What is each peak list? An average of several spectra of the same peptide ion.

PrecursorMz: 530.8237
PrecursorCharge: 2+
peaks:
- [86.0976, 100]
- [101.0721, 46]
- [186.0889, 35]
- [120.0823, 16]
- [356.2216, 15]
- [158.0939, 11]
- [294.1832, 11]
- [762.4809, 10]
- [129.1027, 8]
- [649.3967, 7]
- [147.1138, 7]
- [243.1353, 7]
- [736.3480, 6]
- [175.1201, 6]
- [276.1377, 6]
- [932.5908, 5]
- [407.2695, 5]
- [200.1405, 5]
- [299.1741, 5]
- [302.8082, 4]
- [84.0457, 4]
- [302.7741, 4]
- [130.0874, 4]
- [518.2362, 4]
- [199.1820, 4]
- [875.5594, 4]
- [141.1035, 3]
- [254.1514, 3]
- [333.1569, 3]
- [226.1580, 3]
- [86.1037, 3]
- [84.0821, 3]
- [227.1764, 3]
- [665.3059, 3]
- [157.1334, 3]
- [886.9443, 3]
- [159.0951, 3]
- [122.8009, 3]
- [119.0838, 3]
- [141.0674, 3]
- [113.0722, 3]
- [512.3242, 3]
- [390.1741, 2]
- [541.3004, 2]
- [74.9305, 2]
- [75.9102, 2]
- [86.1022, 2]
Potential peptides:
  (+57.02)-AGIIELLFK	confident
Mods: carbamidomethylation on the N-terminus | Matched intensity: 79% | Bond coverage: 8 of 8 | Taxon: Escherichia coli | Order not fixed by the main ion series: none
Fragment annotation:
mz,ion
84.0457,imm E-H2O
84.0821,imm K-NH3
86.0976,imm L/I
101.0721,a(1)
120.0823,imm F
129.1027,y(1)-H2O
130.0874,y(1)-NH3
147.1138,y(1)
158.0939,a(2)
159.0951,a(2) 13C
186.0889,b(2)
199.1820,int II-CO
227.1764,int II
243.1353,int IE
294.1832,y(2)
299.1741,b(3)
356.2216,int IIE
407.2695,y(3)
541.3004,b(5)
649.3967,y(5)
762.4809,y(6)
875.5594,y(7)
932.5908,y(8)

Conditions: The origin of the sample is Escherichia coli. Fragmentation was done with HCD.